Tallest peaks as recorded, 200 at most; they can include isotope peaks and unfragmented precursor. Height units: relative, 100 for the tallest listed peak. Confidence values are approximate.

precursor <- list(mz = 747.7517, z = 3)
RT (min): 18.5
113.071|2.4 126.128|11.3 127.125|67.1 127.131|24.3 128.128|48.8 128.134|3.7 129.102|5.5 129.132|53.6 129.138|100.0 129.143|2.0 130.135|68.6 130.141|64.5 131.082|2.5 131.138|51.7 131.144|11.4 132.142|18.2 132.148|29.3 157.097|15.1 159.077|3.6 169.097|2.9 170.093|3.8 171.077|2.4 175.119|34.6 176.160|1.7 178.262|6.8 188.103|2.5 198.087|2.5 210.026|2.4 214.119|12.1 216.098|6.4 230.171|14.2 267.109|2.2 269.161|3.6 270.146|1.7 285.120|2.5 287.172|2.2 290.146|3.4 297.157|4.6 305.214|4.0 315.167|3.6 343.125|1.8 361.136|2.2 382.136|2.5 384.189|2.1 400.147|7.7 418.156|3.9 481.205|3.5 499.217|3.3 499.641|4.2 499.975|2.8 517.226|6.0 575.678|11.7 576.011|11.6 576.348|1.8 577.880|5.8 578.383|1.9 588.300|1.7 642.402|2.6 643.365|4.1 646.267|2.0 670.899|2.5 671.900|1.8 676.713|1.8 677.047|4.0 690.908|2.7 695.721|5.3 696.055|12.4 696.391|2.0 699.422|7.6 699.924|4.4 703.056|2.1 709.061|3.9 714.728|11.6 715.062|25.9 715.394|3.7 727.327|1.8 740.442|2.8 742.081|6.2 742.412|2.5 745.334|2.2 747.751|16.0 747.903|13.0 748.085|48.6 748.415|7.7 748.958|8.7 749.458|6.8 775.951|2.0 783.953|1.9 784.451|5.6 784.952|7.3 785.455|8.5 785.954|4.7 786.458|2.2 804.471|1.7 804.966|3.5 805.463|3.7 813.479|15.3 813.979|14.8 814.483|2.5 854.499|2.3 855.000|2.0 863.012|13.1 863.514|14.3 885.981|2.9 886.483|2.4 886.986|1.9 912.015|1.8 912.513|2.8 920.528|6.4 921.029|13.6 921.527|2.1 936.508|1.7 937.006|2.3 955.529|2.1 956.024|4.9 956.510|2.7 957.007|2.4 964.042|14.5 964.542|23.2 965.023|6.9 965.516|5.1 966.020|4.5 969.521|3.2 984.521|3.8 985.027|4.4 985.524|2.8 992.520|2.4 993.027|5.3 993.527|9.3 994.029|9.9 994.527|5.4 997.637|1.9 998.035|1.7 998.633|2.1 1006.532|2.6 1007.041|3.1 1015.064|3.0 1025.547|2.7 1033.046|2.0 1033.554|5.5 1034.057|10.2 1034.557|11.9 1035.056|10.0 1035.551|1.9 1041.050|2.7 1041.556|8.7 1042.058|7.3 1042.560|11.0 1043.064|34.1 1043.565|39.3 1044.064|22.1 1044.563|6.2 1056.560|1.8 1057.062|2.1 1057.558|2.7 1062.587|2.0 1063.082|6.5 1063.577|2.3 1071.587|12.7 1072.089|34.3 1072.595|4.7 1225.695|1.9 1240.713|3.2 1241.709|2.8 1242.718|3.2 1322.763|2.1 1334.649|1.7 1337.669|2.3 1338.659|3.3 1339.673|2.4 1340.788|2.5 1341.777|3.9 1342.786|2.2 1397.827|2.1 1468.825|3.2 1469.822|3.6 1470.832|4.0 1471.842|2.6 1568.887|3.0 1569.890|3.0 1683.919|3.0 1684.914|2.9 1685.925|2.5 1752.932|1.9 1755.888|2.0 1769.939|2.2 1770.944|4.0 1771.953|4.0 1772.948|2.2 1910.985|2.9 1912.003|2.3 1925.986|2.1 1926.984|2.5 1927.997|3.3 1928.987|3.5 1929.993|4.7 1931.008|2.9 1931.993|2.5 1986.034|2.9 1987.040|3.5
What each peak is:
126.13  reporter
127.13  reporter
127.13  reporter
128.13  reporter
128.13  reporter
129.13  reporter
129.14  reporter
129.14  reporter
130.14  reporter
130.14  reporter
131.14  reporter
131.14  reporter
132.14  reporter
132.15  reporter
157.10  b(2)
175.12  y(1)
198.09  internal GGT-H2O
214.12  b(3)
216.10  internal GGT
287.17  a(4)
290.15  y(2)
297.16  b(4)-H2O
305.21  tag ion
315.17  b(4)
361.14  internal GTSD
384.19  b(5)-H2O
499.22  b(6)-H2O
517.23  b(6)
577.88  y(4)^2+
578.38  y(4)^2+ isotope
642.40  y(5)^2+
676.71  y(12)^3+
677.05  y(12)^3+ isotope
690.91  y(6)-NH3^2+
695.72  y(13)^3+
696.06  y(13)^3+ isotope
696.39  y(13)^3+ 2nd isotope
699.42  y(6)^2+
699.92  y(6)^2+ isotope
714.73  y(14)^3+
715.06  y(14)^3+ isotope
715.39  y(14)^3+ 2nd isotope
727.33  b(8)-H2O
740.44  y(7)-NH3^2+
742.08  parent-NH3^3+
742.41  parent-NH3^3+ isotope
745.33  b(8)
747.75  parent^3+
804.47  y(8)-H2O^2+
804.97  y(8)-NH3^2+
805.46  y(8)-NH3^2+ isotope
813.48  y(8)^2+
813.98  y(8)^2+ isotope
814.48  y(8)^2+ 2nd isotope
854.50  y(9)-NH3^2+
855.00  y(9)-NH3^2+ isotope
863.01  y(9)^2+
863.51  y(9)^2+ isotope
912.02  y(10)-NH3^2+
912.51  y(10)-NH3^2+ isotope
920.53  y(10)^2+
921.03  y(10)^2+ isotope
921.53  y(10)^2+ 2nd isotope
955.53  y(11)-NH3^2+
964.04  y(11)^2+
964.54  y(11)^2+ isotope
1025.55  b(14)-NH3^2+
1034.06  b(14)^2+
1034.56  b(14)^2+ isotope
1035.06  b(14)^2+ 2nd isotope
1035.55  b(14)^2+ 3rd isotope
1062.59  y(14)-H2O^2+
1063.08  y(14)-NH3^2+
1063.58  y(14)-NH3^2+ isotope
1071.59  y(14)^2+
1397.83  y(6)
Candidate: VGGTSDVEVNEK(tmtpro)K(tmtpro)DR
Est. probability: 0.99
Also possible: nothing close
PTMs: a TMTpro tag on K12 and a TMTpro tag on K13 | Calculated mass: 2240.2258 Da | Backbone bonds with an ion: 13 of 14 | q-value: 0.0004 | Protein match: 60 kDa heat shock protein, mitochondrial (Hspd1, P63038) | Measured neutral mass: 2240.233 Da | Order not fixed by the main ion series: none

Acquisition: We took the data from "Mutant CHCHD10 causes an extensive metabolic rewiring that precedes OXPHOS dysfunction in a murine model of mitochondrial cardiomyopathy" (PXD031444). Biological source: Mus musculus. Recorded for this sample: material: heart. The digest was prepared with trypsin. Instrument used: Orbitrap Fusion Lumos. Fragmentation used: HCD.